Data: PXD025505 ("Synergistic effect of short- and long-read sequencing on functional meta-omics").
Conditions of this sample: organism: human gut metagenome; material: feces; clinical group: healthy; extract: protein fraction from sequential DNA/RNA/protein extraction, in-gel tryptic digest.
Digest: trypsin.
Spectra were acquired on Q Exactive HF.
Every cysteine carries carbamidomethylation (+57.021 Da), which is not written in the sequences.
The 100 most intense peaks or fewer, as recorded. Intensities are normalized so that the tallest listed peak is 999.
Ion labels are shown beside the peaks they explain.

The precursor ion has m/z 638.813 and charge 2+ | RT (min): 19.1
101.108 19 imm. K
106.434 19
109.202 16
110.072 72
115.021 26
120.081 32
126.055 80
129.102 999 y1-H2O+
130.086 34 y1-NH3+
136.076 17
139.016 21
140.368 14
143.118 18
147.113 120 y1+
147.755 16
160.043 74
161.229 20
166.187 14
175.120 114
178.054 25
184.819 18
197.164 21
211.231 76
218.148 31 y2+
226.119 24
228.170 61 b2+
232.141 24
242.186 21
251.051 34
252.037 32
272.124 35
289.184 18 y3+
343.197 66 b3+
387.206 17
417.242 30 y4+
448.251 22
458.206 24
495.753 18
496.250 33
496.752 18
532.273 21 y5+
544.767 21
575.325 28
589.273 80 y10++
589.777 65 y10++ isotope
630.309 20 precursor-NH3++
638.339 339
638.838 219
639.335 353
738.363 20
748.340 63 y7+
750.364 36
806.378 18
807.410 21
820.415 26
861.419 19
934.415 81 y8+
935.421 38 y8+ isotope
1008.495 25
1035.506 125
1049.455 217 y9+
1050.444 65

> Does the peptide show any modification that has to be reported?
Negative.

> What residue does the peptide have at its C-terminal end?
K = lysine.

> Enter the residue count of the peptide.
Residues: 11.

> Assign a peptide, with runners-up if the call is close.
VKDWTDDQAAK (near certain, 99%)

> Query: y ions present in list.
y1, y2, y3, y4, y5, y7, y8, y9 and y10.